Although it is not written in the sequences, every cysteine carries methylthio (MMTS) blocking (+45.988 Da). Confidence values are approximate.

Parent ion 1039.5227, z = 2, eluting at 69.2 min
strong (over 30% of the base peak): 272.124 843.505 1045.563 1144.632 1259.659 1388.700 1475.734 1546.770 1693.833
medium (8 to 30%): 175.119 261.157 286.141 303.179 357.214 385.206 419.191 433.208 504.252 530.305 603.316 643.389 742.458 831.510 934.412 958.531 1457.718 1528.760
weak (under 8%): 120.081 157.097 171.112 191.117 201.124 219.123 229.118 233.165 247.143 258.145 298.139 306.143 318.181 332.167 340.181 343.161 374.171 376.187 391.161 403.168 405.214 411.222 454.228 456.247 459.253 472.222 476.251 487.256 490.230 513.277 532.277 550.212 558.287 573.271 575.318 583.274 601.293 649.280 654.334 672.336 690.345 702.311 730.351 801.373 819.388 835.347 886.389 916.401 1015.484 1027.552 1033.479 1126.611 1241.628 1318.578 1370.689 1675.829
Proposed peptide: VGDIFASEDVSDTVLNIQR
Chance of being right: 0.99
Modifications: none
Elemental formula: C89H144N24O33
Theoretical neutral mass: 2077.0328 Da
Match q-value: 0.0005
Measured neutral mass: 2077.031 Da
Termini: one end was not made by the enzyme
Residues whose order the peaks leave open: V1-G2, N16-I17
Annotation: y1+ +R = 175.12; y2+ +Q = 303.18; y4+ +NI = 530.31; y5+ +L = 643.39; y6+ +V = 742.46; y7+ +T = 843.51; y8+ +D = 958.53; y9+ +S = 1045.56; y10+ +V = 1144.63; y11+ +D = 1259.66; y12+ +E = 1388.70; y13+ +S = 1475.73; y14+ +A = 1546.77; y15+ +F = 1693.83; b2+ +VG = 157.10; b3+ +D = 272.12; b4+ +I = 385.21; b5+ +F = 532.28; b6+ +A = 603.32; b7+ +S = 690.35; b8+ +E = 819.39; b9+ +D = 934.41; b10+ +V = 1033.48; y4-NH3+ = 513.28; y9-H2O+ = 1027.55; y10-H2O+ = 1126.61; y12-H2O+ = 1370.69; y13-H2O+ = 1457.72; y14-H2O+ = 1528.76; y15-H2O+ = 1675.83; b7-H2O+ = 672.34; b8-H2O+ = 801.37; b9-H2O+ = 916.40; b13-H2O+ = 1318.58; a4+ = 357.21; a6+ = 575.32; TV internal = 201.12; DI internal = 229.12; IF-CO internal = 233.17; IF internal = 261.16; GDI internal = 286.14; FAS internal = 306.14; DIF internal = 376.19; GDIF internal = 433.21; imm(F) = 120.08

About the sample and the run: In terms of species, the sample is from Acipenser baerii. Egg proteins extracted in urea/CHAPS lysis buffer; FASP digestion with TCEP/MMTS and trypsin; Evosep One 88 min gradient on C18 AQ column; Orbitrap Exploris 480 data-dependent acquisition, top 40, HCD NCE 30%. Cleaved with trypsin. Source instrument: Orbitrap Exploris 480.